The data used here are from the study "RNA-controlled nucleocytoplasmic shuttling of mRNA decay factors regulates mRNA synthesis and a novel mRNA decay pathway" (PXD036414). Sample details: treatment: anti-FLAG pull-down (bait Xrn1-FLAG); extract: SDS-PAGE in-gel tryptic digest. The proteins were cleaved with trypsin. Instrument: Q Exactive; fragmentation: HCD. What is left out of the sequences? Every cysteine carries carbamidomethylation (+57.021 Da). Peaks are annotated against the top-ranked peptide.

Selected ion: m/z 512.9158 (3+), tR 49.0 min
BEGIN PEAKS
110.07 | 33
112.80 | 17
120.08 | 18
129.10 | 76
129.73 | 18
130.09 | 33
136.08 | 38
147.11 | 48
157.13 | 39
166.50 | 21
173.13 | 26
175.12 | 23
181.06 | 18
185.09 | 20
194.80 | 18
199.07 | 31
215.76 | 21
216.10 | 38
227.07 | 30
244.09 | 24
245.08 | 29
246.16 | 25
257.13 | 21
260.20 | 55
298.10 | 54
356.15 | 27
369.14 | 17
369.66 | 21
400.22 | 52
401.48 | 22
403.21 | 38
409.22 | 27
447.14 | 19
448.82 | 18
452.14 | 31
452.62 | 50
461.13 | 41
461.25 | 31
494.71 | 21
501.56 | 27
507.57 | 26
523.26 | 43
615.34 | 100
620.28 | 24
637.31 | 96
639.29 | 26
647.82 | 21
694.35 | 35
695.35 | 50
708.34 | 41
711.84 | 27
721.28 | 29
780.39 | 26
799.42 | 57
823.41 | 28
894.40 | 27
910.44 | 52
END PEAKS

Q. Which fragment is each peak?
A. 110.07 H immonium; 129.10 y1-H2O+; 130.09 y1-NH3+; 147.11 y1+; 216.10 a2+; 227.07 b2-NH3+; 244.09 b2+; 260.20 y2+; 356.15 int. PEE; 369.66 b6++; 400.22 y7++; 615.34 y5+; 639.29 b11++; 711.84 y12++; 721.28 b6-NH3+; 799.42 y7+

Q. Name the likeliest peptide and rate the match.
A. NEDKHNPSPEEIK
Estimated confidence: almost certain, 99%
Also possible: none found

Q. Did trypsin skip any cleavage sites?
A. The peptide has 1, after K4.

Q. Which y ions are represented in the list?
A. y1, y2, y5, y7 and y12.